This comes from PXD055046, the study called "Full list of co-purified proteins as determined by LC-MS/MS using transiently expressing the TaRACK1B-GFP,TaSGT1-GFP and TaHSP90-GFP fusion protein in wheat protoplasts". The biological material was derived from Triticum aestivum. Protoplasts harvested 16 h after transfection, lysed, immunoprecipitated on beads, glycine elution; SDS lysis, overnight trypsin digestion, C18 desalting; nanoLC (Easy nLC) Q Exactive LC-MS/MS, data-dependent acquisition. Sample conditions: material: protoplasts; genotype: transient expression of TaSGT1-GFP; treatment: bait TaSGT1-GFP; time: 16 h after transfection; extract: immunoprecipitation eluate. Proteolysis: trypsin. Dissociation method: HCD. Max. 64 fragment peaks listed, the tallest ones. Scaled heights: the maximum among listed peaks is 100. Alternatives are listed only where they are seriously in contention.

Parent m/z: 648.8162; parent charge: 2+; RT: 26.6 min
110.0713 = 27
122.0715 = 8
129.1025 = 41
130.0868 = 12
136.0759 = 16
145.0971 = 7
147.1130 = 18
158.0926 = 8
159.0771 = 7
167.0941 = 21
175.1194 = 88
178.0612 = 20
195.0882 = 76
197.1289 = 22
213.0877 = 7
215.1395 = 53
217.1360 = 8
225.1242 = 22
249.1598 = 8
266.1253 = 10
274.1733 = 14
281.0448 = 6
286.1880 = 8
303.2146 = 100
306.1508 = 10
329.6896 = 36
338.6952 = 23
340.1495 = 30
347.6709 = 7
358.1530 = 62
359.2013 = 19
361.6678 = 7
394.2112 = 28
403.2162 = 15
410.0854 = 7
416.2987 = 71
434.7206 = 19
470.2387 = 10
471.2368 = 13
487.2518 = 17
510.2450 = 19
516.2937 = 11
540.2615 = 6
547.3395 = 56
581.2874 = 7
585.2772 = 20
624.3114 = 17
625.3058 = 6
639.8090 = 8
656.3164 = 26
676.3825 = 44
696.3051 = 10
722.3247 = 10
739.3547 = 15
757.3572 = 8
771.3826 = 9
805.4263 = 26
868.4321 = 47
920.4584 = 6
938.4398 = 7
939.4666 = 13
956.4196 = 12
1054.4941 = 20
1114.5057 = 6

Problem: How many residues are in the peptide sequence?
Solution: 12 amino acid residues.

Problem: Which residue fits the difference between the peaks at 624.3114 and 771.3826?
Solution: They sit 147.0712 apart, and that matches phenylalanine (F) (residue mass 147.0684).

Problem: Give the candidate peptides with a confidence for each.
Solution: ELDAPFHGAPDK
Estimated probability: 0.99
Other possibilities: nothing close

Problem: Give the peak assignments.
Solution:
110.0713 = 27 imm(H)
122.0715 = 8 none
129.1025 = 41 y1-H2O
130.0868 = 12 y1-NH3
136.0759 = 16 none
145.0971 = 7 none
147.1130 = 18 y1
158.0926 = 8 none
159.0771 = 7 none
167.0941 = 21 none
175.1194 = 88 none
178.0612 = 20 none
195.0882 = 76 none
197.1289 = 22 none
213.0877 = 7 none
215.1395 = 53 a2
217.1360 = 8 none
225.1242 = 22 b2-H2O
249.1598 = 8 none
266.1253 = 10 int. HGA
274.1733 = 14 none
281.0448 = 6 none
286.1880 = 8 none
303.2146 = 100 none
306.1508 = 10 none
329.6896 = 36 none
338.6952 = 23 none
340.1495 = 30 b3-H2O
347.6709 = 7 none
358.1530 = 62 none
359.2013 = 19 none
361.6678 = 7 none
394.2112 = 28 none
403.2162 = 15 none
410.0854 = 7 none
416.2987 = 71 none
434.7206 = 19 y8^2+
470.2387 = 10 y9^2+
471.2368 = 13 none
487.2518 = 17 y5
510.2450 = 19 int. PFHGA
516.2937 = 11 none
540.2615 = 6 none
547.3395 = 56 none
581.2874 = 7 none
585.2772 = 20 none
624.3114 = 17 y6
625.3058 = 6 none
639.8090 = 8 p-H2O^2+
656.3164 = 26 none
676.3825 = 44 none
696.3051 = 10 none
722.3247 = 10 none
739.3547 = 15 none
757.3572 = 8 none
771.3826 = 9 y7
805.4263 = 26 none
868.4321 = 47 y8
920.4584 = 6 none
938.4398 = 7 b9
939.4666 = 13 y9
956.4196 = 12 none
1054.4941 = 20 y10
1114.5057 = 6 none

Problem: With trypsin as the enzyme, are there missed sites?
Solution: No.

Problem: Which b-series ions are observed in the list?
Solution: b9.